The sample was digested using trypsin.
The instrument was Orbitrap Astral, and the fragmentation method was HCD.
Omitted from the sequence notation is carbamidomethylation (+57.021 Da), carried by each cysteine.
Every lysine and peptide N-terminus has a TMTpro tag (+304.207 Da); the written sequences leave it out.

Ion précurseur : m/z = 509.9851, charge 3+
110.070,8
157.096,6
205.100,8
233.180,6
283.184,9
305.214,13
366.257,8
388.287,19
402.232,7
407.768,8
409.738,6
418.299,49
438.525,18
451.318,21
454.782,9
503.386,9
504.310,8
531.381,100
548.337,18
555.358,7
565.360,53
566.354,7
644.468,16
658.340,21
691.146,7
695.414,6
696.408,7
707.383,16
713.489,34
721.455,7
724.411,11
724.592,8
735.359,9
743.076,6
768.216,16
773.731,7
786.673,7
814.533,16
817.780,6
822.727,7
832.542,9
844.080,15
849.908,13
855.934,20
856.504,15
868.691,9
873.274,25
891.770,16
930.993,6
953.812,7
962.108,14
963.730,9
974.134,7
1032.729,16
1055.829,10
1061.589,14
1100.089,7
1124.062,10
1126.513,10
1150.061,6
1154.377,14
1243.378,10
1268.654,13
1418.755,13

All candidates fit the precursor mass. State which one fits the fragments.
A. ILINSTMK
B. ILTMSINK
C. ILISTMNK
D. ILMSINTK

Candidate C, ILISTMNK. Matching b and y ions: 4 for A, 5 for B, 8 for C and 3 for D.

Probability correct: 99%
Identified fragments:
mz,ion
451.318,y1
565.360,y2
283.184,y2 2+
696.408,y3
418.299,b1
531.381,b2
644.468,b3
832.542,b5
548.337,y2-NH3
713.489,b4-H2O
814.533,b5-H2O
503.386,a2
504.310,precursor-NH3 3+
305.214,tag ion